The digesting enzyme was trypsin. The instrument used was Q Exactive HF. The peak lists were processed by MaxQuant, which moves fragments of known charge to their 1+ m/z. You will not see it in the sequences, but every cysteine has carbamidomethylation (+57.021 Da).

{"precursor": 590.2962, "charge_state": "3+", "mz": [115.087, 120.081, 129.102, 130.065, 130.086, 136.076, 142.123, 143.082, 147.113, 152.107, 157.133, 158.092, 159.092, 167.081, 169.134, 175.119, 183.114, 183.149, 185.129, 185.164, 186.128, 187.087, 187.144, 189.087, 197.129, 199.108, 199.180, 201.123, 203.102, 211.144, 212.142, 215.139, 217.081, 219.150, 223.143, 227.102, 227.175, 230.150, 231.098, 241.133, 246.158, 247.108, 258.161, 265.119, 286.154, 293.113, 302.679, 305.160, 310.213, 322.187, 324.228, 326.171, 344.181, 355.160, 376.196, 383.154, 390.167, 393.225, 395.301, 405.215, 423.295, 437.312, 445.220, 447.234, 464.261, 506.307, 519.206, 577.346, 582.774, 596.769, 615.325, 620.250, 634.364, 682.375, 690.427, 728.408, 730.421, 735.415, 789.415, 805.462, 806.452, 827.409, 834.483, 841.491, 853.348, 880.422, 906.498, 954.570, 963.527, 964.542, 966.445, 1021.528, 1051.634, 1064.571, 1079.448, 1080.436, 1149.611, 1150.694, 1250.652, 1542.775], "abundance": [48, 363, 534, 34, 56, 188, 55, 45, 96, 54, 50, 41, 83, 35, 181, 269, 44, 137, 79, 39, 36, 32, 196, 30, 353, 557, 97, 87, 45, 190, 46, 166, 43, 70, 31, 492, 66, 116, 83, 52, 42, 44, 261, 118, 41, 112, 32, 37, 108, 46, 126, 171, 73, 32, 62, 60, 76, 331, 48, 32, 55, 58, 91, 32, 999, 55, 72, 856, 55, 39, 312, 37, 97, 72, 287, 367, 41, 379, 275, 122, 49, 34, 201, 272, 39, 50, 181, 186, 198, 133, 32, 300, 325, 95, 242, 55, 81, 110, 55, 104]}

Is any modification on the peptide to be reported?
None to report.

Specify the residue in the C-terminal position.
Arginine, i.e. R.

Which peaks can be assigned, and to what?
175.119: y1 +R; 322.187: y2 +F; 393.225: y3 +A; 464.261: y4 +A; 577.346: y5 +L; 690.427: y6 +I; 805.462: y7 +D; 906.498: y8 +T; 1021.528: y9 +D; 1149.611: y10 +K; 1250.652: y11 +T; 1542.775: y13 +YE; 227.102: b2 +PE; 390.167: b3 +Y; 519.206: b4 +E; 620.250: b5 +T; 1079.448: b9; 596.769: b10^2 +I; 158.092: y1-NH3; 305.160: y2-NH3; 376.196: y3-NH3; 447.234: y4-NH3; 827.409: y14-H2O^2; 199.108: a2; 115.087: int. AA-CO; 143.082: int. AA; 157.133: int. LA-CO; 185.129: int. LA; 189.087: int. DT-CO; 199.180: int. IL-CO; 203.102: int. ET-CO; 217.081: int. DT; 227.175: int. IL; 230.150: int. TK; 231.098: int. ET; 265.119: int. EY-CO; 293.113: int. EY; 120.081: imm. F; 136.076: imm. Y

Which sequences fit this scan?
PEYETKDTDILAAFR
Confidence in the match: 0.99

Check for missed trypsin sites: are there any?
The count is 1, after K6.